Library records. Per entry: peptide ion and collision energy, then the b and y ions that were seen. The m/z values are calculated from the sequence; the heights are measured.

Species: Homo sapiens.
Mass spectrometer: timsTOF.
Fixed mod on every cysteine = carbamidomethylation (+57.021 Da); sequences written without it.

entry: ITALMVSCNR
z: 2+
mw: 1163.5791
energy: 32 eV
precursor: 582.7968
x: [215.14,286.18,399.26,449.19,530.30,536.22,635.29,766.33,879.42,950.45,1051.50]
h: [24,30,19,20,10,45,54,100,49,49,28]
label: ["b2+","b3+","b4+","y3+","b5+","y4+","y5+","y6+","y7+","y8+","y9+"]

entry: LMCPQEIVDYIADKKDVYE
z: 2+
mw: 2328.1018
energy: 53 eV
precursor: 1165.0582
x: [405.16,759.32,781.41,872.40,967.47,1086.50,1457.72]
h: [49,100,56,75,70,94,84]
label: ["b3+","b6+","y6+","b7+","y8+","b9+","y12+"]

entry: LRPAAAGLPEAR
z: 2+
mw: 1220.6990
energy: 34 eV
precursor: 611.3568
x: [246.16,270.19,472.25,580.36,585.34,642.36,713.39,750.46,784.43,847.51,855.47,952.52,976.56,1047.59]
h: [87,79,100,53,92,43,44,40,44,55,34,90,88,47]
label: ["y2+","b2+","y4+","b6+","y5+","y6+","y7+","b8+","y8+","b9+","y9+","y10+","b10+","b11+"]

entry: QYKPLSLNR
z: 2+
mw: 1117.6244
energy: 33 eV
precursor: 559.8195
x: [292.13,402.25,489.28,602.36,699.41,827.51,990.57]
h: [7,6,7,15,100,33,3]
label: ["b2+","y3+","y4+","y5+","y6+","y7+","y8+"]

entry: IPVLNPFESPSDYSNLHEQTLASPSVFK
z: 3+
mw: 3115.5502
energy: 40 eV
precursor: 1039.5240
x: [537.34,664.37,735.40,910.50,949.54,1060.52,1077.59,1084.52,1181.62,1206.64,1347.64,1362.66]
h: [100,43,30,34,6,43,79,30,13,50,33,13]
label: ["b5+","y6+","y7+","b8+","y9+","y19++","y10+","b19++","b11+","y11+","y24++","b25++"]

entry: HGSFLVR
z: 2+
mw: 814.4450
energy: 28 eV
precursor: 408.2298
x: [274.19,282.12,429.19,534.34,542.27,621.37,641.34,678.39]
h: [13,15,13,18,40,31,9,100]
label: ["y2+","b3+","b4+","y4+","b5+","y5+","b6+","y6+"]

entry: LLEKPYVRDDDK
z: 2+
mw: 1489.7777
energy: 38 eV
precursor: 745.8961
x: [227.18,356.22,581.37,744.43,747.36,1007.48,1229.65]
h: [100,65,72,84,87,27,22]
label: ["b2+","b3+","b5+","b6+","y6+","y8+","b10+"]

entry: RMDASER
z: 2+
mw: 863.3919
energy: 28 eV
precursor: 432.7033
x: [391.19,403.18,462.23,474.21,561.24,577.26,690.29,708.30]
h: [19,65,55,84,100,93,63,57]
label: ["y3+","b3+","y4+","b4+","b5+","y5+","b6+","y6+"]

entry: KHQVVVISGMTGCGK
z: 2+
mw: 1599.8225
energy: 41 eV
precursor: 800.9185
x: [522.23,592.36,653.27,691.42,710.30,797.33,910.41,1207.62,1335.68]
h: [32,36,43,64,100,50,64,43,17]
label: ["y5+","b5+","y6+","b6+","y7+","y8+","y9+","y12+","y13+"]

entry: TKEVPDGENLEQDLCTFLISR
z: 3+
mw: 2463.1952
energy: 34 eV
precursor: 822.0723
x: [262.15,359.19,375.24,448.74,458.26,485.73,488.32,505.28,542.27,635.39,670.34,670.82,727.36,728.33,736.44,784.88,856.40,864.89,869.43,896.47,897.94,915.41,970.45,1003.98,1009.55,1045.49,1053.51,1083.53,1102.03,1124.58,1212.57,1252.64]
h: [89,81,89,49,72,42,85,30,80,47,30,100,37,92,56,79,20,90,37,56,54,71,65,97,70,19,69,50,84,43,8,9]
label: ["y2+","b3+","y3+","y7++","b4+","b9++","y4+","y8++","b10++","y5+","b6+","b12++","b7+","b13++","y6+","b14++","b8+","b15++","y14++","y7+","y15++","b16++","b9+","y17++","y8+","b18++","y18++","b10+","b19++","y9+","b11+","y10+"]

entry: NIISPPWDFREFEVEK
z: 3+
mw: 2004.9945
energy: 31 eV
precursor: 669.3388
x: [341.22,375.22,651.33,741.36,789.88,833.40,889.94,936.48]
h: [53,42,15,64,49,100,52,48]
label: ["b3+","y3+","y5+","y11++","y12++","y13++","y14++","y7+"]